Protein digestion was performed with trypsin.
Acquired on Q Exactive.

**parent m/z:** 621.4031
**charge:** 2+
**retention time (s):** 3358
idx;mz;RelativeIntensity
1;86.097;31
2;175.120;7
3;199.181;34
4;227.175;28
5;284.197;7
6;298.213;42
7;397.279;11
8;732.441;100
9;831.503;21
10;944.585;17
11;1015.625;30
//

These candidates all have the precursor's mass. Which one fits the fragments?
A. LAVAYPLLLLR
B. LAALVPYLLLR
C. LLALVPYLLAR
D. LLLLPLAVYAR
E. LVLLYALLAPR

C: LLALVPYLLAR.

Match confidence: 0.99
Annotated peaks:
ion	m/z
Imm-L/I	86.097
y1	175.120
a2	199.181
b2	227.175
internal-ALV	284.197
b3	298.213
internal-LALV	397.279
y6	732.441
y7	831.503
y8	944.585
y9	1015.625